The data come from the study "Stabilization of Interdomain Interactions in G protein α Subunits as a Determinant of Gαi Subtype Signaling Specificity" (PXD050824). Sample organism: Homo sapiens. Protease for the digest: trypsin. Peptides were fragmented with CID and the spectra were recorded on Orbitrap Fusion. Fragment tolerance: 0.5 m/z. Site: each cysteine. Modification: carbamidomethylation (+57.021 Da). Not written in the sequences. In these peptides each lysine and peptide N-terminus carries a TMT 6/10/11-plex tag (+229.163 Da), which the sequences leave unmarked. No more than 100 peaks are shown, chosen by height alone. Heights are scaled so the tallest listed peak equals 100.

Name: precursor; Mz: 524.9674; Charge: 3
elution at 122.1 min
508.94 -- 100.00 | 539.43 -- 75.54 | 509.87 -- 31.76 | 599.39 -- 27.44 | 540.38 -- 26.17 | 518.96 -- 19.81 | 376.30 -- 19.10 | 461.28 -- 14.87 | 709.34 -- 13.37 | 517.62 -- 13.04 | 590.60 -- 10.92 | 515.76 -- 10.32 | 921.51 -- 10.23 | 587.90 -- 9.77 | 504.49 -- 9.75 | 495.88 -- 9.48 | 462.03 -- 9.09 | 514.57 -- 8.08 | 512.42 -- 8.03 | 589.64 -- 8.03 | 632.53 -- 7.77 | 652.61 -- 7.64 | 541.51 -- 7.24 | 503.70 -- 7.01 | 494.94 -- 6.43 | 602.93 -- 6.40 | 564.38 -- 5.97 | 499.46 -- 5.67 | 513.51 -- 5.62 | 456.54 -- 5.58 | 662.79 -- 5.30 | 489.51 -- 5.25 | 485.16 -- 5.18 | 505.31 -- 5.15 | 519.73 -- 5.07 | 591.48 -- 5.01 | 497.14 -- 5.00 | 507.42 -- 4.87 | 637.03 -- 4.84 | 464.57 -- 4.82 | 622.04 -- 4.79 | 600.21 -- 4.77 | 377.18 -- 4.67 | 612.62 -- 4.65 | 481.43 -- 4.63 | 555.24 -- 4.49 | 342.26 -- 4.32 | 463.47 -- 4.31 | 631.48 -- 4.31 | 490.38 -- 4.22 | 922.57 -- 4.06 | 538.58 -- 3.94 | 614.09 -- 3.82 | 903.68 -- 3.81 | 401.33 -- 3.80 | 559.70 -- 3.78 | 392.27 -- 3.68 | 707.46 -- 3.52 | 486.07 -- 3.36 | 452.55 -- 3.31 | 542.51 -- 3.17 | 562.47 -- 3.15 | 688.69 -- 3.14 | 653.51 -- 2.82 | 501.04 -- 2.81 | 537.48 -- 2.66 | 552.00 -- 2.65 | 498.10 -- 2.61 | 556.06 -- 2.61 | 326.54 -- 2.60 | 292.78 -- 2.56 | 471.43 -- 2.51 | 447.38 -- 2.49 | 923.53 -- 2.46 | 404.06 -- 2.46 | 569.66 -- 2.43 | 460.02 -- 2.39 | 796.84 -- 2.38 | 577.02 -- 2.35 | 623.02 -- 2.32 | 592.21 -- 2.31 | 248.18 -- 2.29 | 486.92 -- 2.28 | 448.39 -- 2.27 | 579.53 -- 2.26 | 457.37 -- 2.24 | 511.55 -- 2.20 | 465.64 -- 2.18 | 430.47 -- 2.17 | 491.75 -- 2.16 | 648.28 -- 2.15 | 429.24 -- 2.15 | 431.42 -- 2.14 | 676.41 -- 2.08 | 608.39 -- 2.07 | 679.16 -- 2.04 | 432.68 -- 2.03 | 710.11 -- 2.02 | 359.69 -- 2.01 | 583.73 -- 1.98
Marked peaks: 376.30 = y1 +K, 539.43 = y2 +Y, 921.51 = b6, 461.28 = b6^2+, 599.39 = b8^2+ +LY, 508.94 = b7-H2O^2+, 590.60 = b8-H2O^2+, 377.18 = y1 iso1, 540.38 = y2 iso1, 922.57 = b6 iso1
Ranking:
1. TLMMNTLYK (moderate)
Neutral mass: 1571.880 Da